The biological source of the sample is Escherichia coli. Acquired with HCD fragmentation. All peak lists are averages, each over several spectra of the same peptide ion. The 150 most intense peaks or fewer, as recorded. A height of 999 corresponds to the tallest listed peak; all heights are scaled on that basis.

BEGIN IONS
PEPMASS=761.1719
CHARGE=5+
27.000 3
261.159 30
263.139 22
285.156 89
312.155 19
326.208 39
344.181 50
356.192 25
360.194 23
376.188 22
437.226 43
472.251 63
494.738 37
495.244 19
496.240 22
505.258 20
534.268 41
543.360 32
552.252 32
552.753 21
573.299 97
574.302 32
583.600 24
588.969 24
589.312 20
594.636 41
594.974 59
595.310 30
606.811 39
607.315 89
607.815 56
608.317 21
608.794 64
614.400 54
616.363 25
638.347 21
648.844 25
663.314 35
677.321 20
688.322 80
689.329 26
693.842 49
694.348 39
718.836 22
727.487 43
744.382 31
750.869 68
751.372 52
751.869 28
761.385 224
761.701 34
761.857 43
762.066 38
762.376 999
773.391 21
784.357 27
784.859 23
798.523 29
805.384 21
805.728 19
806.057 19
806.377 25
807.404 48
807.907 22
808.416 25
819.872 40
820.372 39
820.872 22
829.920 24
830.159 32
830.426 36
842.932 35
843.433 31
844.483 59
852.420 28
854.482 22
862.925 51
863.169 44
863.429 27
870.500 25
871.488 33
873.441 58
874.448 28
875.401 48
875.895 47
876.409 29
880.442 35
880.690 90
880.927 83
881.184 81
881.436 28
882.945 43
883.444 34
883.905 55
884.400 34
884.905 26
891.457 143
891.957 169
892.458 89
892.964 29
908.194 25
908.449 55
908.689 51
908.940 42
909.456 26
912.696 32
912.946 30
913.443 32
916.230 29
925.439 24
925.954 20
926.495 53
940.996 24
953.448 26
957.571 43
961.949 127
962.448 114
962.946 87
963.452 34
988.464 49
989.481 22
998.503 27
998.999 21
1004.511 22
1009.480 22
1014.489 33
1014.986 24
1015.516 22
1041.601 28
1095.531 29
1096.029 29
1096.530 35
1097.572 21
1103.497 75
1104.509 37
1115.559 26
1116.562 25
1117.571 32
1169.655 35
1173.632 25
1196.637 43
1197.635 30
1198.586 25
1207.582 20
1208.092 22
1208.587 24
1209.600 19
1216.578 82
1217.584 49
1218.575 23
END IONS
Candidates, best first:
- KQSVLEMSDVN[+0.9840]ERLEYLMAMMESEIDLLQVEK (probable, 90%)
Calculated monoisotopic mass: 3800.8232 Da; Protein: Lon protease (lon, P0A9M0); Protein's organism: Escherichia coli; Order not fixed by the main ion series: K1-S3, V4-V10, N11-E15, M18-E22, S23-E24, D26-L27, L28-K32
Peak identities:
961.949: b16(2+)
962.448: b16(2+) isotope
962.946: b16(2+) 2nd isotope
750.869: b13-NH3(2+)
844.483: y7
883.905: y15(2+)
751.372: b13-NH3(2+) isotope
344.181: b3
875.401: y15-NH3(2+)
807.404: b14-NH3(2+)
875.895: y15-NH3(2+) isotope
957.571: y8
880.442: b15(2+)
884.400: y15(2+) isotope
963.452: b16(2+) 3rd isotope
1117.571: b10
876.409: y15-NH3(2+) 2nd isotope
751.869: b13-NH3(2+) 2nd isotope
884.905: y15(2+) 2nd isotope
953.448: b16-NH3(2+)
1173.632: y10
808.416: b14-NH3(2+) 2nd isotope
616.363: y5
1009.480: b17-H2O(2+)
807.907: b14-NH3(2+) isotope